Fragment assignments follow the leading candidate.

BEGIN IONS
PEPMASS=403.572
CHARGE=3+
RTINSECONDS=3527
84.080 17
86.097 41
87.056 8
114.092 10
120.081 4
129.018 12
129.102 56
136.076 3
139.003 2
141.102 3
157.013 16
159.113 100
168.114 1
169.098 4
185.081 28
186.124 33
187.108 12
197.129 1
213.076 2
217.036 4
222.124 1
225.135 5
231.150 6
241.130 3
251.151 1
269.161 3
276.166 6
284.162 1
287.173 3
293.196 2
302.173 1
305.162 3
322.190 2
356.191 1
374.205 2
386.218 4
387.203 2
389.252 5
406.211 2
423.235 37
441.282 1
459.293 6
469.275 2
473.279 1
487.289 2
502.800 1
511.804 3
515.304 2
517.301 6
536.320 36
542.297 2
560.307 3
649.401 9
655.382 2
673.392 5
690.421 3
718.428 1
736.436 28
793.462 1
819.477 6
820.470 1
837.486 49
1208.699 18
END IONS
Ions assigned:
- 322.190: y2
- 423.235: y3
- 536.320: y4
- 649.401: y5
- 736.436: y6
- 837.486: y7
- 511.804: y9²⁺
- 187.108: b2
- 473.279: b5
- 560.307: b6
- 673.392: b7
- 305.162: y2-NH3
- 406.211: y3-NH3
- 718.428: y6-H2O
- 819.477: y7-H2O
- 502.800: y9-H2O²⁺
- 169.098: b2-H2O
- 542.297: b6-H2O
- 655.382: b7-H2O
- 159.113: a2
- 1208.699: precursor
- 186.124: internal GK
- 269.161: internal GKT-H2O
- 284.162: internal TSL-H2O
- 287.173: internal GKT
- 302.173: internal TSL
- 374.205: internal GKTS
- 84.080: immonium K-NH3
- 86.097: immonium L/I
- 120.081: immonium F
Call: SVGKTSLITRF (confidence 0.99)
Elemental formula: C54H93N15O16
Share of listed intensity explained: 67%
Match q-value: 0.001

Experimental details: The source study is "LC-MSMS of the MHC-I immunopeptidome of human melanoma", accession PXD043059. Species of origin: Homo sapiens. Conditions of this sample: extract: MHC class I immunoprecipitated peptides. The samples were not digested with a protease. Instrument: orbitrap.